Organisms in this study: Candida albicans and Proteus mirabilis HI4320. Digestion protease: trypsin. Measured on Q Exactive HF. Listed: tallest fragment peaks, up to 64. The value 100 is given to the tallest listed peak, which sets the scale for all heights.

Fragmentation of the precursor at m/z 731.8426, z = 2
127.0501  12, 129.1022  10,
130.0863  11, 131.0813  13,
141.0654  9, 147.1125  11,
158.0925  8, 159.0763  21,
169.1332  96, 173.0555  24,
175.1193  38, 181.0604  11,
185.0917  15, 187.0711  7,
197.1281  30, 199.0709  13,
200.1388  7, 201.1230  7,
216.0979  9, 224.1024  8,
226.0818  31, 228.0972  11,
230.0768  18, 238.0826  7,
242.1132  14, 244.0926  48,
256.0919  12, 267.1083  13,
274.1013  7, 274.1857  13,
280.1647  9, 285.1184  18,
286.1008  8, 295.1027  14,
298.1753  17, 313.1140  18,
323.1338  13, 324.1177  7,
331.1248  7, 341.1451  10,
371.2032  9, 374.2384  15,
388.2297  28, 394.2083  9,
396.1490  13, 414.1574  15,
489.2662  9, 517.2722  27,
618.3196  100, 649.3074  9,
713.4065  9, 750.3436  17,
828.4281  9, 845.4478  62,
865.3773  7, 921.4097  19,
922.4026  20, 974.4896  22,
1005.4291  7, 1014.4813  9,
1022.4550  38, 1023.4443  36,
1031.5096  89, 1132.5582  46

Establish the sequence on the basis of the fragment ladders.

The neutral mass of the precursor (m/z 731.8426, 2+) is 1461.671 Da.

Series: y; read from: C-terminus; start: water plus a proton (19.018):
y1 175.1193: +156.1015 = R
y2 274.1857: +99.0664 = V
y3 388.2297: +114.0440 = N
y4 517.2722: +129.0425 = E
y5 618.3196: +101.0474 = T
y7 845.4478: +227.1282 = a gap, perhaps A + R, or L/I + N, or Q + V
y8 974.4896: +129.0418 = E
y9 1031.5096: +57.0200 = G
y10 1132.5582: +101.0486 = T
Subtracting the last y ion from MH+: 330.12 = a gap of unknown composition

The b series is read from the N-terminus and starts from a proton (1.007):
b2 173.0555: +172.0482 = a gap, perhaps D + G
b3 230.0768: +57.0213 = G
b4 331.1248: +101.0480 = T

What the steps support is [172.0482]GTTGE[227.1282]TENVR; they leave the rest open.

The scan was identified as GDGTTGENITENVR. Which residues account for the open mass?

GD accounts for the 172.0482 gap (calc. 172.048).
NI accounts for the 227.1282 gap (calc. 227.127).
Its calculated mass is 1461.670 Da, and the precursor gives 1461.671.

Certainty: very high
Annotation: int GT-CO 131.0813; int GT-H2O 141.0654; y1-NH3 158.0925; int GT 159.0763; b2 173.0555; y1 175.1193; int GE 187.0711; b3 230.0768; int DGT-H2O 256.0919; int DGT 274.1013; y2 274.1857; b4-H2O 313.1140; b4 331.1248; y3-NH3 371.2032; y3 388.2297; b5-H2O 414.1574; y4 517.2722; y5 618.3196; y7-NH3 828.4281; y7 845.4478; y8 974.4896; y9-NH3 1014.4813; y9 1031.5096; y10 1132.5582
Likely co-fragmented peptide: ENPVTGNTC[+57.0215]DNIK/2 at m/z 731.34, with y1 147.1125; b2 244.0926; b3 341.1451; y3 374.2384; y4 489.2662; y6 750.3436; y8 921.4097; y9 1022.4550